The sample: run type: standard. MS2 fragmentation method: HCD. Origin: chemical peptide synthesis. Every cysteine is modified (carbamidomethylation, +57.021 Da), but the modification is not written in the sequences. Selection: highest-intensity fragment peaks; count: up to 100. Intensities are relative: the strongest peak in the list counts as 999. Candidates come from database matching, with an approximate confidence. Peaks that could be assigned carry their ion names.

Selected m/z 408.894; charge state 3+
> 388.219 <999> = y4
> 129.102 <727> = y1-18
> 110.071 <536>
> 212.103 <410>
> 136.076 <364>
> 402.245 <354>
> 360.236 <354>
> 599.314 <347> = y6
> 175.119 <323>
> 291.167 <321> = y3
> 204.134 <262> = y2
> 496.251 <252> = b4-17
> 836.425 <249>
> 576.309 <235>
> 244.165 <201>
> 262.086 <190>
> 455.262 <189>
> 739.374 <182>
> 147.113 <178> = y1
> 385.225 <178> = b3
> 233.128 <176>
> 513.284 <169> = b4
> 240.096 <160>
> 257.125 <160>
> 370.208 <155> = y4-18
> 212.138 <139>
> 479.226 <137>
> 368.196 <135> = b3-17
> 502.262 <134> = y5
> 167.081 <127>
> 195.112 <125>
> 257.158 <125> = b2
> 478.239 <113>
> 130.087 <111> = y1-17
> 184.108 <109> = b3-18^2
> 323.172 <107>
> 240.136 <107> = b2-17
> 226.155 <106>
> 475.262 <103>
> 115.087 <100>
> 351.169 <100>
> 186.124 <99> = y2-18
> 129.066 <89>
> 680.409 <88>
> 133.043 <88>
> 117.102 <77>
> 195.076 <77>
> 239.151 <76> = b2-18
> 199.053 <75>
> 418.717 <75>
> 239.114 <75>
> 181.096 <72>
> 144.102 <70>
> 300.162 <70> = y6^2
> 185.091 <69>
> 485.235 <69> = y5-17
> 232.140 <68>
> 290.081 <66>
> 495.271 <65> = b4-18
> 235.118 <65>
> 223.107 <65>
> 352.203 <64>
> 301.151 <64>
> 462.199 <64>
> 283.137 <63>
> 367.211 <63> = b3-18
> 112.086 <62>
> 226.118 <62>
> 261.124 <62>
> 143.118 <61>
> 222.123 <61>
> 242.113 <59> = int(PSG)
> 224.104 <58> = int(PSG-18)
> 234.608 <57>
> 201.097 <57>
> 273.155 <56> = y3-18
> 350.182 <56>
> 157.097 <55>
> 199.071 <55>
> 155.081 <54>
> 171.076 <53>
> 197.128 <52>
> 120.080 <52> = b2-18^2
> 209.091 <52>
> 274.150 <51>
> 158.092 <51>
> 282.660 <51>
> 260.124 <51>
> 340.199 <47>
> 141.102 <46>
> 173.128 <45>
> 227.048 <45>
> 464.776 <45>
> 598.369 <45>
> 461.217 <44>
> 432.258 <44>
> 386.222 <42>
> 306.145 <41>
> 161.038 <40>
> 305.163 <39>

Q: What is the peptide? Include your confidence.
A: KQQQIPNPSGK
Match confidence: 99%